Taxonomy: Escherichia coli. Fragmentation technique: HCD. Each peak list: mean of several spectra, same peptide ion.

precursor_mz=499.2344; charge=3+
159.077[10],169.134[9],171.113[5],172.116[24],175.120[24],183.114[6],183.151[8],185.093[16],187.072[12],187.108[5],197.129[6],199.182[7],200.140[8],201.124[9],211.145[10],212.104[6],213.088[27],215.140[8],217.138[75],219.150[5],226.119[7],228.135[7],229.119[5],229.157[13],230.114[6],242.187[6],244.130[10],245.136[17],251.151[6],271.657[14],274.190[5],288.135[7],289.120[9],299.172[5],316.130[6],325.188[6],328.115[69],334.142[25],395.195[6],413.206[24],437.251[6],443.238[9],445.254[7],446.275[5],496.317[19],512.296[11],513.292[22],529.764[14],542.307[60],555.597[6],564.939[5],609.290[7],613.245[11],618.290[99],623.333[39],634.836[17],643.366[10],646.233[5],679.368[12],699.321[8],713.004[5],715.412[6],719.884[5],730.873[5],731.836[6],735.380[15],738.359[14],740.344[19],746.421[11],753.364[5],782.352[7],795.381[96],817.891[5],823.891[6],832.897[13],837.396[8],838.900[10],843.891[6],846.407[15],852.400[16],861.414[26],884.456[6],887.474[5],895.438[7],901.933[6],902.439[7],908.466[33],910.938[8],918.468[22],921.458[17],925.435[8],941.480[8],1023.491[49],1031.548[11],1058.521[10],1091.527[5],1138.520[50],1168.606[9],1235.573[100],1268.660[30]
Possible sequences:
* M(ox)LPDDIGDWYVR 98%
Modifications: oxidation on M1
Formula: C67H98N16O21S
Protein's organism: Escherichia coli
Annotation: 175.120 is y1; 197.129 is b2-CH4SO; 274.190 is y2; 328.115 is internal PDD; 437.251 is y3; 609.290 is y10-H2O++; 613.245 is internal PDDIGD; 618.290 is y10++; 623.333 is y4; 738.359 is y5; 795.381 is y6; 908.466 is y7; 1023.491 is y8; 1138.520 is y9; 1235.573 is y10